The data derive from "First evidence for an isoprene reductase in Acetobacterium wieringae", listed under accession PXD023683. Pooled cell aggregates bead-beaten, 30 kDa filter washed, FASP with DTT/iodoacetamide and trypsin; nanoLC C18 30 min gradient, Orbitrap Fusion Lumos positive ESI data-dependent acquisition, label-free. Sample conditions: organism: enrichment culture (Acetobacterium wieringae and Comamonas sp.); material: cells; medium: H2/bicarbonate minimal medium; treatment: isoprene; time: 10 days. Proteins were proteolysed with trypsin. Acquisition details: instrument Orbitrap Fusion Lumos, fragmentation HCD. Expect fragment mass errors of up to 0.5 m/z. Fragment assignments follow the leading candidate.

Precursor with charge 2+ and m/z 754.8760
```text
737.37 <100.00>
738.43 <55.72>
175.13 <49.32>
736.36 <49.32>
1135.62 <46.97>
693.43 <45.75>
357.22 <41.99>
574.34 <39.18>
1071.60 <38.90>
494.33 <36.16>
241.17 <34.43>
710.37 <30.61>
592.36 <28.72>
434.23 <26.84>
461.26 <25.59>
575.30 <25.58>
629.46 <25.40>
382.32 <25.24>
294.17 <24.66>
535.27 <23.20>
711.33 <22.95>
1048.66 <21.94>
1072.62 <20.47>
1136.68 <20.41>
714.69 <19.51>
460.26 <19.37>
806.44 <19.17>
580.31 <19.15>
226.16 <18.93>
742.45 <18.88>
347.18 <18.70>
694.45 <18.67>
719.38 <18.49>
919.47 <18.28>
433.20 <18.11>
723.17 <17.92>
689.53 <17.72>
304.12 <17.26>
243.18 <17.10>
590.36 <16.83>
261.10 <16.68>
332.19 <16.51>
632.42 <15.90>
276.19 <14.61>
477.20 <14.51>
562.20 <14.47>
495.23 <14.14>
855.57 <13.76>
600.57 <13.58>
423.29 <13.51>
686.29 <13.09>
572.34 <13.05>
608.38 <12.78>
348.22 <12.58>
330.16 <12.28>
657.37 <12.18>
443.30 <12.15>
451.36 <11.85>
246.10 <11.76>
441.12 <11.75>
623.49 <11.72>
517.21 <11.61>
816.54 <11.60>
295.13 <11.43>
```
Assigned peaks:
  246.10 b2
  276.19 y2
  347.18 y3 or y6++
  357.22 b3-NH3
  443.30 b4-H2O
  461.26 b4
  494.33 y4
  495.23 y4 13C
  572.34 b5-H2O
  590.36 b5
  632.42 y11++
  689.53 y12++
  693.43 y6
  694.45 y6 13C
  806.44 y7
  816.54 b7
  919.47 y8
  1048.66 y9
  1135.62 y10
  1136.68 y10 13C
Candidates: {"MNKSELIAQM[+15.9949]AEK": 0.99}
Theoretical neutral mass: 1507.7375 Da; Precursor mass error: -0.0 ppm; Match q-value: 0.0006; Observed mass: 1507.737 Da; Residues whose order the peaks leave open: A8-Q9, M10-A11, E12-K13